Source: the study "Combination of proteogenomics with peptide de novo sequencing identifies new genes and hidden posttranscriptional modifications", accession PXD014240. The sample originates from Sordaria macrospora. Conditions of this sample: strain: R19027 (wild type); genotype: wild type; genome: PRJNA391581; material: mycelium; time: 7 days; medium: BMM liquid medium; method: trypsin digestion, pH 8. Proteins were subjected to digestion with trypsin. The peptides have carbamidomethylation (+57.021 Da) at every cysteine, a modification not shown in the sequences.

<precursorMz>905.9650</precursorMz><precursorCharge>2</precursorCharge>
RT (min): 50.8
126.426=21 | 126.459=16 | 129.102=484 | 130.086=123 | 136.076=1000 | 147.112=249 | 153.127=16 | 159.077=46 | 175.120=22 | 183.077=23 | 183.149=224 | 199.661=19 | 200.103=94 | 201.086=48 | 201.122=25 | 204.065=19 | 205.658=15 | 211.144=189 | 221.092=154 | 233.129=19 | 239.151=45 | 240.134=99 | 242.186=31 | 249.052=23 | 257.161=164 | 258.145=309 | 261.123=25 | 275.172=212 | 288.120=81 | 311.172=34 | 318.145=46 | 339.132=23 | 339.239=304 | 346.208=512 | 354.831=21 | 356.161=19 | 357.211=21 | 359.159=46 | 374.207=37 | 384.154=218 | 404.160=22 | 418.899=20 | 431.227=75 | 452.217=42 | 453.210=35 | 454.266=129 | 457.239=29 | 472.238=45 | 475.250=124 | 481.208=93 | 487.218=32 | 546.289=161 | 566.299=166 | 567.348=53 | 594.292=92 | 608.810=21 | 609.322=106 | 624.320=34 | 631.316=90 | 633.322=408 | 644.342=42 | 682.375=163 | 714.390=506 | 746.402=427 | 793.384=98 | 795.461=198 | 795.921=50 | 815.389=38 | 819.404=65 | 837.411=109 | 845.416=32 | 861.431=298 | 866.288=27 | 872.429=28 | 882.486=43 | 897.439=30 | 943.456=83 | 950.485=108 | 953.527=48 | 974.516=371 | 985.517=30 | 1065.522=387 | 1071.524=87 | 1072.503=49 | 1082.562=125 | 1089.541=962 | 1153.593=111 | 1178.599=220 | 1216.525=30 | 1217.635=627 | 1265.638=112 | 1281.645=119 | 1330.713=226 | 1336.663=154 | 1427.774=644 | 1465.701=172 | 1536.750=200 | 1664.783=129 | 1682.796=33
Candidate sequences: {"YGYPLKDLDISAEAQK": 0.99}
Modified residues: none
Monoisotopic mass: 1809.9149 Da
Share of listed intensity explained: 85%
Source protein: Ubiquitin thioesterase OTU (SMACR_03531, A0A8S9A5C9)
Location: 45-60
Peak labels:
  147.112 y1
  275.172 y2
  346.208 y3
  475.250 y4
  546.289 y5
  633.322 y6
  746.402 y7
  861.431 y8
  974.516 y9
  1089.541 y10
  1217.635 y11
  609.322 y11(2+)
  1330.713 y12
  1427.774 y13
  714.390 y13(2+)
  795.921 y14(2+)
  221.092 b2
  384.154 b3
  481.208 b4
  594.292 b5
  837.411 b7
  1065.522 b9
  1178.599 b10
  1265.638 b11
  1336.663 b12
  1536.750 b14
  129.102 y1-H2O
  130.086 y1-NH3
  257.161 y2-H2O
  258.145 y2-NH3
  457.239 y4-H2O
  1071.524 y10-H2O
  1072.503 y10-NH3
  819.404 b7-H2O
  624.320 b11-H2O(2+)
  356.161 a3
  453.210 a4
  566.299 a5
  897.439 prec-NH3(2+)
  159.077 int SA
  183.077 int AE-H2O
  183.149 int PL-CO
  200.103 int AQ
  201.086 int AE
  201.122 int IS
  211.144 int PL
  233.129 int YP-CO
  242.186 int LK
  261.123 int YP
  288.120 int SAE
  318.145 int GYP
  339.239 int PLK
  357.211 int LKD
  374.207 int YPL
  431.227 int GYPL
  454.266 int PLKD
  472.238 int KDLD
  567.348 int PLKDL
  682.375 int PLKDLD
  136.076 Imm-Y